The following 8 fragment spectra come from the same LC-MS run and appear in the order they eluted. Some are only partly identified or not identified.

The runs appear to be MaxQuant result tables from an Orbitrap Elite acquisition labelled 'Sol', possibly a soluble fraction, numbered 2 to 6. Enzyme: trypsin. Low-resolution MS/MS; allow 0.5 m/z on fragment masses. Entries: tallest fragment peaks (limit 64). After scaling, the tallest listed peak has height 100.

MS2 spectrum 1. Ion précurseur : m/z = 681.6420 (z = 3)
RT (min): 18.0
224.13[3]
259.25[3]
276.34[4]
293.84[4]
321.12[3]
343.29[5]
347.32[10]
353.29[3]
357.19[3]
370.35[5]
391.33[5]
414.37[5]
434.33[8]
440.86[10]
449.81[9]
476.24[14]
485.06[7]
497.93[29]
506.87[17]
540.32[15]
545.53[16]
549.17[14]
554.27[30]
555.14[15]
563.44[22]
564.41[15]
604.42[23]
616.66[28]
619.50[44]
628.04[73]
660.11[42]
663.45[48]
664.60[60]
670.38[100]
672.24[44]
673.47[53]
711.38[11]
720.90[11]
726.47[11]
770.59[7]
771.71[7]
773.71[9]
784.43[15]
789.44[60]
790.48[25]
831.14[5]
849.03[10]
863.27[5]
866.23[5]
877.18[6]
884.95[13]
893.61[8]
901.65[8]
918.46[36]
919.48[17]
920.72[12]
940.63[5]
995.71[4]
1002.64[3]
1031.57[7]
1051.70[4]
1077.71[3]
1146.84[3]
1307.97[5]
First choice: EESRSHGDNLEGQQEATR
Confidence: firm, 99%
Modified residues: none
Peaks accounted for:
224.13[3] "unassigned"
259.25[3] "unassigned"
276.34[4] "y2"
293.84[4] "unassigned"
321.12[3] "unassigned"
343.29[5] "unassigned"
347.32[10] "y3"
353.29[3] "unassigned"
357.19[3] "unassigned"
370.35[5] "unassigned"
391.33[5] "unassigned"
414.37[5] "unassigned"
434.33[8] "unassigned"
440.86[10] "unassigned"
449.81[9] "b8²⁺"
476.24[14] "y4"
485.06[7] "unassigned"
497.93[29] "b9-H2O²⁺"
506.87[17] "b9²⁺"
540.32[15] "unassigned"
545.53[16] "unassigned"
549.17[14] "unassigned"
554.27[30] "b10-H2O²⁺"
555.14[15] "unassigned"
563.44[22] "b10²⁺"
564.41[15] "unassigned"
604.42[23] "y5"
616.66[28] "unassigned"
619.50[44] "unassigned"
628.04[73] "b11²⁺"
660.11[42] "unassigned"
663.45[48] "unassigned"
664.60[60] "unassigned"
670.38[100] "unassigned"
672.24[44] "unassigned"
673.47[53] "unassigned"
711.38[11] "b13-H2O²⁺"
720.90[11] "unassigned"
726.47[11] "b6"
770.59[7] "unassigned"
771.71[7] "unassigned"
773.71[9] "unassigned"
784.43[15] "b14²⁺"
789.44[60] "y7"
790.48[25] "y7 iso1"
831.14[5] "unassigned"
849.03[10] "b15²⁺"
863.27[5] "unassigned"
866.23[5] "unassigned"
877.18[6] "unassigned"
884.95[13] "unassigned"
893.61[8] "unassigned"
901.65[8] "unassigned"
918.46[36] "y8"
919.48[17] "y8 iso1"
920.72[12] "unassigned"
940.63[5] "unassigned"
995.71[4] "unassigned"
1002.64[3] "unassigned"
1031.57[7] "y9"
1051.70[4] "unassigned"
1077.71[3] "unassigned"
1146.84[3] "unassigned"
1307.97[5] "unassigned"

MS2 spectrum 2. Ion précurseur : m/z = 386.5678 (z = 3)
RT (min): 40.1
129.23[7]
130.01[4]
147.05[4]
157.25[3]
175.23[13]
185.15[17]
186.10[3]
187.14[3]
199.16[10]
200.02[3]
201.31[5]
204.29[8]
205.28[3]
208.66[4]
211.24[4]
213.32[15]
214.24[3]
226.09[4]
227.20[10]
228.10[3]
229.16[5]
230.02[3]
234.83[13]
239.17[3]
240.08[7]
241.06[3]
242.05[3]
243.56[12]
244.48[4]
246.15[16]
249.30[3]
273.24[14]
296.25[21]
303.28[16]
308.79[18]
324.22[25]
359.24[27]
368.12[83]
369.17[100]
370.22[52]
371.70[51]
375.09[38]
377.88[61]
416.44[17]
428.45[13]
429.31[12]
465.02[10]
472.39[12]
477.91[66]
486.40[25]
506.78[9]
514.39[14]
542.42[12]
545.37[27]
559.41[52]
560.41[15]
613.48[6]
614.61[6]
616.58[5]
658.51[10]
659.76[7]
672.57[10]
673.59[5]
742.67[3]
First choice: LLKEEELRK
Confidence: tentative, 40%
Next best: EKLLEEIRK - speculative, 15%
The fragments do not clearly separate these candidates.
Peaks accounted for (best match):
129.23[7] "y1-H2O"
130.01[4] "unassigned"
147.05[4] "y1"
157.25[3] "unassigned"
175.23[13] "unassigned"
185.15[17] "unassigned"
186.10[3] "unassigned"
187.14[3] "unassigned"
199.16[10] "a2"
200.02[3] "unassigned"
201.31[5] "unassigned"
204.29[8] "unassigned"
205.28[3] "unassigned"
208.66[4] "unassigned"
211.24[4] "unassigned"
213.32[15] "unassigned"
214.24[3] "unassigned"
226.09[4] "unassigned"
227.20[10] "b2"
228.10[3] "unassigned"
229.16[5] "unassigned"
230.02[3] "unassigned"
234.83[13] "unassigned"
239.17[3] "unassigned"
240.08[7] "unassigned"
241.06[3] "unassigned"
242.05[3] "unassigned"
243.56[12] "unassigned"
244.48[4] "unassigned"
246.15[16] "unassigned"
249.30[3] "unassigned"
273.24[14] "y4²⁺"
296.25[21] "unassigned"
303.28[16] "y2"
308.79[18] "unassigned"
324.22[25] "unassigned"
359.24[27] "unassigned"
368.12[83] "unassigned"
369.17[100] "unassigned"
370.22[52] "unassigned"
371.70[51] "b6²⁺"
375.09[38] "unassigned"
377.88[61] "unassigned"
416.44[17] "y3"
428.45[13] "b7²⁺"
429.31[12] "unassigned"
465.02[10] "unassigned"
472.39[12] "unassigned"
477.91[66] "unassigned"
486.40[25] "unassigned"
506.78[9] "b8²⁺"
514.39[14] "unassigned"
542.42[12] "unassigned"
545.37[27] "y4"
559.41[52] "unassigned"
560.41[15] "unassigned"
613.48[6] "b5"
614.61[6] "unassigned"
616.58[5] "unassigned"
658.51[10] "unassigned"
659.76[7] "unassigned"
672.57[10] "unassigned"
673.59[5] "unassigned"
742.67[3] "unassigned"

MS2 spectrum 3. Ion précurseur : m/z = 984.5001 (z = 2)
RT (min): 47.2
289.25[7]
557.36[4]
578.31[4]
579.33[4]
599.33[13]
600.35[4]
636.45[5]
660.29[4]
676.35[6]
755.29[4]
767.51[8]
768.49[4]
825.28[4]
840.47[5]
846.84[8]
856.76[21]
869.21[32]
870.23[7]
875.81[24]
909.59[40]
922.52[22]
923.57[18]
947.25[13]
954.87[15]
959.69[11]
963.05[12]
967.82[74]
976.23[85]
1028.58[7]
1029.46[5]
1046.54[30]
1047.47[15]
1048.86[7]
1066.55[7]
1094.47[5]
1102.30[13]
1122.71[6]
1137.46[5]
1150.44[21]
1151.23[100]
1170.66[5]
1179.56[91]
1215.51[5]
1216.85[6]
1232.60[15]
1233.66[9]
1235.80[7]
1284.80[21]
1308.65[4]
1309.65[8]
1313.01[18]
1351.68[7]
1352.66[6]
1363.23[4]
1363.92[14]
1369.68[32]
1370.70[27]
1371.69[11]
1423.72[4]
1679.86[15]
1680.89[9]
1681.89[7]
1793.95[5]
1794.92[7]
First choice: LVMVRHGESLWNQENR
Confidence: firm, 99%
Modified residues: none
Peaks accounted for:
289.25[7] "y2"
557.36[4] "unassigned"
578.31[4] "unassigned"
579.33[4] "unassigned"
599.33[13] "b5"
600.35[4] "b5 iso1"
636.45[5] "unassigned"
660.29[4] "y5"
676.35[6] "y11-H2O²⁺"
755.29[4] "unassigned"
767.51[8] "unassigned"
768.49[4] "unassigned"
825.28[4] "unassigned"
840.47[5] "b14²⁺"
846.84[8] "unassigned"
856.76[21] "unassigned"
869.21[32] "unassigned"
870.23[7] "unassigned"
875.81[24] "unassigned"
909.59[40] "unassigned"
922.52[22] "b8"
923.57[18] "unassigned"
947.25[13] "unassigned"
954.87[15] "unassigned"
959.69[11] "y7"
963.05[12] "unassigned"
967.82[74] "unassigned"
976.23[85] "unassigned"
1028.58[7] "y8-H2O"
1029.46[5] "unassigned"
1046.54[30] "y8"
1047.47[15] "y8 iso1"
1048.86[7] "unassigned"
1066.55[7] "unassigned"
1094.47[5] "unassigned"
1102.30[13] "unassigned"
1122.71[6] "b10"
1137.46[5] "unassigned"
1150.44[21] "unassigned"
1151.23[100] "unassigned"
1170.66[5] "unassigned"
1179.56[91] "unassigned"
1215.51[5] "y10-NH3"
1216.85[6] "unassigned"
1232.60[15] "y10"
1233.66[9] "y10 iso1"
1235.80[7] "unassigned"
1284.80[21] "unassigned"
1308.65[4] "b11"
1309.65[8] "unassigned"
1313.01[18] "unassigned"
1351.68[7] "y11-H2O"
1352.66[6] "unassigned"
1363.23[4] "unassigned"
1363.92[14] "unassigned"
1369.68[32] "y11"
1370.70[27] "y11 iso1"
1371.69[11] "unassigned"
1423.72[4] "unassigned"
1679.86[15] "b14"
1680.89[9] "b14 iso1"
1681.89[7] "unassigned"
1793.95[5] "b15"
1794.92[7] "b15 iso1"

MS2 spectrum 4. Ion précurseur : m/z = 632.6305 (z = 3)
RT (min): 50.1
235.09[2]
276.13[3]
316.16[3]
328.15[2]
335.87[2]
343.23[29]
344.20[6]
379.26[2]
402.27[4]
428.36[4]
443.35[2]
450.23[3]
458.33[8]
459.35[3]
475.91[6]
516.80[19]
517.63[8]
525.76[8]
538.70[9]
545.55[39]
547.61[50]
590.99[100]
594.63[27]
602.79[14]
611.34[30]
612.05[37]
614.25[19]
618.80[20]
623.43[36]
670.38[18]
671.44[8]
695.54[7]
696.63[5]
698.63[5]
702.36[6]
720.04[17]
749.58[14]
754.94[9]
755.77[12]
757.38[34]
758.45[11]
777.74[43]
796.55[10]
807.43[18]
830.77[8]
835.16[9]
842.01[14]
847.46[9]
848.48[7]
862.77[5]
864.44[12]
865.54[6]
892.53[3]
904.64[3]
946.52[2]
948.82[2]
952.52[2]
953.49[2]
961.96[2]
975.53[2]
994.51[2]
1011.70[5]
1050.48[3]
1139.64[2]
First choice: QAEEPDGPDSISSWHLK
Confidence: good, 90%
Modified residues: none
Peaks accounted for:
235.09[2] "unassigned"
276.13[3] "unassigned"
316.16[3] "unassigned"
328.15[2] "unassigned"
335.87[2] "unassigned"
343.23[29] "unassigned"
344.20[6] "unassigned"
379.26[2] "unassigned"
402.27[4] "unassigned"
428.36[4] "unassigned"
443.35[2] "unassigned"
450.23[3] "unassigned"
458.33[8] "b4"
459.35[3] "b4 iso1"
475.91[6] "unassigned"
516.80[19] "unassigned"
517.63[8] "unassigned"
525.76[8] "unassigned"
538.70[9] "unassigned"
545.55[39] "unassigned"
547.61[50] "unassigned"
590.99[100] "unassigned"
594.63[27] "unassigned"
602.79[14] "unassigned"
611.34[30] "unassigned"
612.05[37] "unassigned"
614.25[19] "y11²⁺ or b12²⁺"
618.80[20] "unassigned"
623.43[36] "unassigned"
670.38[18] "y5"
671.44[8] "unassigned"
695.54[7] "unassigned"
696.63[5] "unassigned"
698.63[5] "unassigned"
702.36[6] "unassigned"
720.04[17] "y13²⁺"
749.58[14] "unassigned"
754.94[9] "unassigned"
755.77[12] "unassigned"
757.38[34] "y6"
758.45[11] "y6 iso1"
777.74[43] "unassigned"
796.55[10] "unassigned"
807.43[18] "unassigned"
830.77[8] "unassigned"
835.16[9] "unassigned"
842.01[14] "unassigned"
847.46[9] "unassigned"
848.48[7] "unassigned"
862.77[5] "unassigned"
864.44[12] "unassigned"
865.54[6] "unassigned"
892.53[3] "unassigned"
904.64[3] "unassigned"
946.52[2] "unassigned"
948.82[2] "unassigned"
952.52[2] "unassigned"
953.49[2] "unassigned"
961.96[2] "unassigned"
975.53[2] "unassigned"
994.51[2] "unassigned"
1011.70[5] "unassigned"
1050.48[3] "unassigned"
1139.64[2] "b11"

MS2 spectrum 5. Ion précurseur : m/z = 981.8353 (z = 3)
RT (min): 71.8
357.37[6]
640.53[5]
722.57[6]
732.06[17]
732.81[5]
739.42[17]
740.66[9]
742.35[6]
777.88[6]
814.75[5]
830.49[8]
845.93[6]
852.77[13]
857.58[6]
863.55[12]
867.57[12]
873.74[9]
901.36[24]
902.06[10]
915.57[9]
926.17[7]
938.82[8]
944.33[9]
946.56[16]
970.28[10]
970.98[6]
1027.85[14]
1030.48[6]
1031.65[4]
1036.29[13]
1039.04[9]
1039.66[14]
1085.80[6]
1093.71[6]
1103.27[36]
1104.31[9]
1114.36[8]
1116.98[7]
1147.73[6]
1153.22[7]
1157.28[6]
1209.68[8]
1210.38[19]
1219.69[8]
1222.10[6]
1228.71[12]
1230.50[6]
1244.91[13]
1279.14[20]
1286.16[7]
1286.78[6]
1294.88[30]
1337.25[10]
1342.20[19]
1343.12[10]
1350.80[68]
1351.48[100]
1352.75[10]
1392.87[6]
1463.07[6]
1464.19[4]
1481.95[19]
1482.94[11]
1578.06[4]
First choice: LQFHNVKPEC[+57.0215]LDAYNKIC[+57.0215]QEVLPK
Confidence: firm, 99%
Modified residues: carbamidomethylation on C10 and carbamidomethylation on C18
Peaks accounted for:
357.37[6] "unassigned"
640.53[5] "b5"
722.57[6] "unassigned"
732.06[17] "y12²⁺"
732.81[5] "unassigned"
739.42[17] "b6"
740.66[9] "unassigned"
742.35[6] "unassigned"
777.88[6] "unassigned"
814.75[5] "unassigned"
830.49[8] "unassigned"
845.93[6] "y14²⁺"
852.77[13] "y21³⁺"
857.58[6] "unassigned"
863.55[12] "b21³⁺"
867.57[12] "b7"
873.74[9] "y7"
901.36[24] "unassigned"
902.06[10] "unassigned"
915.57[9] "b15²⁺"
926.17[7] "y15²⁺"
938.82[8] "unassigned"
944.33[9] "y23³⁺"
946.56[16] "b8-H2O"
970.28[10] "unassigned"
970.98[6] "unassigned"
1027.85[14] "unassigned"
1030.48[6] "unassigned"
1031.65[4] "unassigned"
1036.29[13] "b17²⁺"
1039.04[9] "y17²⁺"
1039.66[14] "unassigned"
1085.80[6] "unassigned"
1093.71[6] "b9"
1103.27[36] "y18²⁺"
1104.31[9] "unassigned"
1114.36[8] "unassigned"
1116.98[7] "unassigned"
1147.73[6] "unassigned"
1153.22[7] "unassigned"
1157.28[6] "unassigned"
1209.68[8] "y20²⁺"
1210.38[19] "unassigned"
1219.69[8] "unassigned"
1222.10[6] "unassigned"
1228.71[12] "y10"
1230.50[6] "unassigned"
1244.91[13] "b20²⁺"
1279.14[20] "unassigned"
1286.16[7] "unassigned"
1286.78[6] "unassigned"
1294.88[30] "unassigned"
1337.25[10] "unassigned"
1342.20[19] "unassigned"
1343.12[10] "unassigned"
1350.80[68] "b22²⁺"
1351.48[100] "unassigned"
1352.75[10] "unassigned"
1392.87[6] "unassigned"
1463.07[6] "unassigned"
1464.19[4] "unassigned"
1481.95[19] "b12"
1482.94[11] "b12 iso1"
1578.06[4] "unassigned"

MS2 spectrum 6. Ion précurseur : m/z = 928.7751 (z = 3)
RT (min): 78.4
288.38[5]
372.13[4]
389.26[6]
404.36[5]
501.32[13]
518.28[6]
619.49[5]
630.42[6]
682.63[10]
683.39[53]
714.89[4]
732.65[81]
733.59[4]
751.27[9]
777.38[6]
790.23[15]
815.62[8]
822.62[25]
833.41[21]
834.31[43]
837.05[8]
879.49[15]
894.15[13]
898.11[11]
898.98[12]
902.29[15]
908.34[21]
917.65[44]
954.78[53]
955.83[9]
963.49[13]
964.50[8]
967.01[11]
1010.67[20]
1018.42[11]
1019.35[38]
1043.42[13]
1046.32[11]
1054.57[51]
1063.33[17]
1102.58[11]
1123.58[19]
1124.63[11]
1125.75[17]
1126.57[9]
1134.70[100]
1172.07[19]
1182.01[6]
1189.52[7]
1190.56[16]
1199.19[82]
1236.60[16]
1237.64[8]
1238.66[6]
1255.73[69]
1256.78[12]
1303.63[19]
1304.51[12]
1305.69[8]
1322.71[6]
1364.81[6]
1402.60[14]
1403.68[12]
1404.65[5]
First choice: QFLEC[+57.0215]AQNQSDVKLC[+57.0215]EGFNEVLR
Confidence: firm, 99%
Modified residues: carbamidomethylation on C5 and carbamidomethylation on C15
Peaks accounted for:
288.38[5] "y2"
372.13[4] "b3-NH3"
389.26[6] "b3"
404.36[5] "unassigned"
501.32[13] "b4-NH3"
518.28[6] "b4"
619.49[5] "unassigned"
630.42[6] "y5"
682.63[10] "unassigned"
683.39[53] "unassigned"
714.89[4] "unassigned"
732.65[81] "y12²⁺"
733.59[4] "unassigned"
751.27[9] "unassigned"
777.38[6] "y6"
790.23[15] "y13²⁺"
815.62[8] "unassigned"
822.62[25] "b14-H2O²⁺"
833.41[21] "y14²⁺"
834.31[43] "y7"
837.05[8] "unassigned"
879.49[15] "unassigned"
894.15[13] "unassigned"
898.11[11] "unassigned"
898.98[12] "unassigned"
902.29[15] "unassigned"
908.34[21] "unassigned"
917.65[44] "unassigned"
954.78[53] "y16²⁺"
955.83[9] "unassigned"
963.49[13] "y8"
964.50[8] "y8 iso1"
967.01[11] "b16-H2O²⁺"
1010.67[20] "unassigned"
1018.42[11] "y17²⁺"
1019.35[38] "unassigned"
1043.42[13] "unassigned"
1046.32[11] "unassigned"
1054.57[51] "unassigned"
1063.33[17] "unassigned"
1102.58[11] "b9-NH3"
1123.58[19] "y9"
1124.63[11] "y9 iso1"
1125.75[17] "unassigned"
1126.57[9] "unassigned"
1134.70[100] "unassigned"
1172.07[19] "unassigned"
1182.01[6] "unassigned"
1189.52[7] "unassigned"
1190.56[16] "unassigned"
1199.19[82] "unassigned"
1236.60[16] "y10"
1237.64[8] "y10 iso1"
1238.66[6] "unassigned"
1255.73[69] "unassigned"
1256.78[12] "unassigned"
1303.63[19] "unassigned"
1304.51[12] "unassigned"
1305.69[8] "unassigned"
1322.71[6] "unassigned"
1364.81[6] "y11"
1402.60[14] "b12-H2O"
1403.68[12] "b12-H2O iso1"
1404.65[5] "unassigned"

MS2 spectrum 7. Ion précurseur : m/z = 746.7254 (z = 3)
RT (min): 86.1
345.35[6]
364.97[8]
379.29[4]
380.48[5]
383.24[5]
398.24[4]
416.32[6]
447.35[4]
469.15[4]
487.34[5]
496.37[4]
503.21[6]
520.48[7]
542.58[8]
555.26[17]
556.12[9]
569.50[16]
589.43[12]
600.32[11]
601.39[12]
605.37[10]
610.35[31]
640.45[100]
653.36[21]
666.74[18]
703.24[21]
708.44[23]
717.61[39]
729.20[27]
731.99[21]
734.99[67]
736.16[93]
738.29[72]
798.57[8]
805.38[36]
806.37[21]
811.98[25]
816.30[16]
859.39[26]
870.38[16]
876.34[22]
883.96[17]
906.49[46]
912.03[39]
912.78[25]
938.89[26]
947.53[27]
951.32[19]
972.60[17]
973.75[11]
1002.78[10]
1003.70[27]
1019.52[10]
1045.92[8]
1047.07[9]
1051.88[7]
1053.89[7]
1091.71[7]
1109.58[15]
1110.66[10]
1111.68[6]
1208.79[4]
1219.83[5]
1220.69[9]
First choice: SGSLAAESIFKQLTSENLQSK
Confidence: firm, 99%
Modified residues: none
Peaks accounted for:
345.35[6] "unassigned"
364.97[8] "unassigned"
379.29[4] "unassigned"
380.48[5] "unassigned"
383.24[5] "unassigned"
398.24[4] "b5-H2O"
416.32[6] "b5"
447.35[4] "unassigned"
469.15[4] "unassigned"
487.34[5] "b6"
496.37[4] "unassigned"
503.21[6] "unassigned"
520.48[7] "unassigned"
542.58[8] "unassigned"
555.26[17] "unassigned"
556.12[9] "unassigned"
569.50[16] "unassigned"
589.43[12] "y5"
600.32[11] "unassigned"
601.39[12] "b12-H2O²⁺"
605.37[10] "unassigned"
610.35[31] "b12²⁺"
640.45[100] "unassigned"
653.36[21] "unassigned"
666.74[18] "b13²⁺"
703.24[21] "b8"
708.44[23] "b14-H2O²⁺"
717.61[39] "b14²⁺"
729.20[27] "unassigned"
731.99[21] "unassigned"
734.99[67] "unassigned"
736.16[93] "unassigned"
738.29[72] "unassigned"
798.57[8] "unassigned"
805.38[36] "y7"
806.37[21] "y7 iso1"
811.98[25] "y14²⁺"
816.30[16] "b9"
859.39[26] "unassigned"
870.38[16] "unassigned"
876.34[22] "y15²⁺"
883.96[17] "unassigned"
906.49[46] "y8"
912.03[39] "y16²⁺"
912.78[25] "unassigned"
938.89[26] "unassigned"
947.53[27] "y17²⁺"
951.32[19] "unassigned"
972.60[17] "unassigned"
973.75[11] "unassigned"
1002.78[10] "unassigned"
1003.70[27] "unassigned"
1019.52[10] "y9"
1045.92[8] "unassigned"
1047.07[9] "unassigned"
1051.88[7] "unassigned"
1053.89[7] "unassigned"
1091.71[7] "b11"
1109.58[15] "unassigned"
1110.66[10] "unassigned"
1111.68[6] "unassigned"
1208.79[4] "unassigned"
1219.83[5] "b12"
1220.69[9] "unassigned"

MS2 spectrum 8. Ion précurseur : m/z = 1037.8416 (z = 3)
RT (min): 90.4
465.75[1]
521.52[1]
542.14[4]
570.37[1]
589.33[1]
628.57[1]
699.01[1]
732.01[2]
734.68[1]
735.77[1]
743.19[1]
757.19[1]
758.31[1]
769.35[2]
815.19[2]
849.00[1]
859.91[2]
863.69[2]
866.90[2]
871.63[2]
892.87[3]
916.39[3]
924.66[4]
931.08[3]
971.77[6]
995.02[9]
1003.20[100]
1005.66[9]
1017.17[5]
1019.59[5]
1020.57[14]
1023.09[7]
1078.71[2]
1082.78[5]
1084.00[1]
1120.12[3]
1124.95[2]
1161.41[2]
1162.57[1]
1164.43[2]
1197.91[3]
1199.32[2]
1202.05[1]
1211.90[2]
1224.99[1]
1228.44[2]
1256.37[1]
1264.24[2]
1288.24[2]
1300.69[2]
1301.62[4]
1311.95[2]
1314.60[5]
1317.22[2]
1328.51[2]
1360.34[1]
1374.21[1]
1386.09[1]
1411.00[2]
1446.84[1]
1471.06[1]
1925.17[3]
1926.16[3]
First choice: FAAKPHNPGFGM[+15.9949]GGPM[+15.9949]HNEVPPPPNIRGR
Confidence: tentative, 40%
Next best: FAAKPHNPGFGM[+15.9949]GGPM[+15.9949]HNEVPPPPNLRGR - tentative, 40%
Mass alone cannot separate the I and L versions.
Peaks accounted for (best match):
465.75[1] "unassigned"
521.52[1] "unassigned"
542.14[4] "unassigned"
570.37[1] "unassigned"
589.33[1] "unassigned"
628.57[1] "unassigned"
699.01[1] "unassigned"
732.01[2] "unassigned"
734.68[1] "unassigned"
735.77[1] "unassigned"
743.19[1] "unassigned"
757.19[1] "unassigned"
758.31[1] "unassigned"
769.35[2] "unassigned"
815.19[2] "unassigned"
849.00[1] "unassigned"
859.91[2] "unassigned"
863.69[2] "unassigned"
866.90[2] "unassigned"
871.63[2] "unassigned"
892.87[3] "unassigned"
916.39[3] "unassigned"
924.66[4] "unassigned"
931.08[3] "unassigned"
971.77[6] "unassigned"
995.02[9] "unassigned"
1003.20[100] "y9"
1005.66[9] "b19²⁺"
1017.17[5] "unassigned"
1019.59[5] "unassigned"
1020.57[14] "unassigned"
1023.09[7] "y19²⁺"
1078.71[2] "unassigned"
1082.78[5] "unassigned"
1084.00[1] "unassigned"
1120.12[3] "unassigned"
1124.95[2] "unassigned"
1161.41[2] "unassigned"
1162.57[1] "unassigned"
1164.43[2] "unassigned"
1197.91[3] "unassigned"
1199.32[2] "unassigned"
1202.05[1] "unassigned"
1211.90[2] "unassigned"
1224.99[1] "unassigned"
1228.44[2] "unassigned"
1256.37[1] "unassigned"
1264.24[2] "unassigned"
1288.24[2] "unassigned"
1300.69[2] "unassigned"
1301.62[4] "unassigned"
1311.95[2] "unassigned"
1314.60[5] "unassigned"
1317.22[2] "unassigned"
1328.51[2] "b13"
1360.34[1] "unassigned"
1374.21[1] "unassigned"
1386.09[1] "unassigned"
1411.00[2] "unassigned"
1446.84[1] "unassigned"
1471.06[1] "unassigned"
1925.17[3] "unassigned"
1926.16[3] "unassigned"